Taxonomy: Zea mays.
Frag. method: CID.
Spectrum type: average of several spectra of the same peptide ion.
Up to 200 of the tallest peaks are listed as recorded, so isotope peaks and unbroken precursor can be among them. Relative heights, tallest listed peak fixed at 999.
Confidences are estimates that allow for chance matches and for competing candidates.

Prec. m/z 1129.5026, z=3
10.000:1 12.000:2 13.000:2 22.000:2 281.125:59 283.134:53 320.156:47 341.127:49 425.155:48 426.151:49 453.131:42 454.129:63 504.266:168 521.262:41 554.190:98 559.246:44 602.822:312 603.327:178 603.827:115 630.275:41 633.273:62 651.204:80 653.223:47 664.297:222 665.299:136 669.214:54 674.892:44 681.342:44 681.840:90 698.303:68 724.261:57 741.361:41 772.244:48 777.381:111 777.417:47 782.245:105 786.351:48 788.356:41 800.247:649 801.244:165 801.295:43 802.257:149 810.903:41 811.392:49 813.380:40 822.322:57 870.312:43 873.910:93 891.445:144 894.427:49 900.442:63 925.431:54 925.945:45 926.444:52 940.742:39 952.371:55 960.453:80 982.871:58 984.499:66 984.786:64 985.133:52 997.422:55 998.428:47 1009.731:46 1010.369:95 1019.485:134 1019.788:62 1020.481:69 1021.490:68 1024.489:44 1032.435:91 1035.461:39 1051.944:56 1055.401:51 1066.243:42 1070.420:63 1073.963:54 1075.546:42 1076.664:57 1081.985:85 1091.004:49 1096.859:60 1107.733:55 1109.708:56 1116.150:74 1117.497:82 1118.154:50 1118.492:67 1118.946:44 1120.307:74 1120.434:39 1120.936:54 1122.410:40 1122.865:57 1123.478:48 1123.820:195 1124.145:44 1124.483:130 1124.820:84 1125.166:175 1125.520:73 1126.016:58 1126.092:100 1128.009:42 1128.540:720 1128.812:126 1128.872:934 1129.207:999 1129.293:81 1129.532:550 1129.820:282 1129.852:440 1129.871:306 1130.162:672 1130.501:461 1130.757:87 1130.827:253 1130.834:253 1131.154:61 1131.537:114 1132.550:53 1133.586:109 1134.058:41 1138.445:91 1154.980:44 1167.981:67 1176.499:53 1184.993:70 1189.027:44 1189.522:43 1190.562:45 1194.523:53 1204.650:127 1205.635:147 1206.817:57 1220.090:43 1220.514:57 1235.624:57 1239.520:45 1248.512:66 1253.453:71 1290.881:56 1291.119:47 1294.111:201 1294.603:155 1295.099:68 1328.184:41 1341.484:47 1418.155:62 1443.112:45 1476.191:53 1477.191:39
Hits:
1. TC[+57.0215]YEDMPLQDSQATQEQQTIQNLC[+57.0215]DTLR | 99%
PTMs: carbamidomethylation on C2 and carbamidomethylation on C24; Formula: C137H220N40O54S3; Bonds covered: 14 of 27; Order not shown by the fragments: T1-Y3, P7-L8, S11-T14, Q15-Q17, Q18-I20, D25-R28
Explained peaks: 425.155 is b3, 504.266 is y4, 554.190 is b4, 651.204 is b5-H2O, 664.297 is y5, 665.299 is y5+i, 669.214 is b5, 681.342 is y11(2+), 772.244 is a6, 777.381 is y6, 782.245 is b6-H2O, 800.247 is b6, 801.244 is b6+i, 802.257 is b6+2i, 873.910 is y14(2+), 891.445 is y7, 1010.369 is b8, 1019.485 is y8, 1020.481 is y8+i, 1021.490 is y8+2i, 1120.434 is b9-H2O, 1123.478 is precursor-H2O(3+), 1123.820 is precursor-NH3(3+), 1124.145 is precursor-NH3(3+)+i, 1124.483 is precursor-NH3(3+)+2i, 1124.820 is precursor-NH3(3+)+3i, 1138.445 is b9, 1189.027 is y20(2+), 1189.522 is y20(2+)+i, 1253.453 is b10, 1294.111 is y22(2+), 1294.603 is y22(2+)+i, 1295.099 is y22(2+)+2i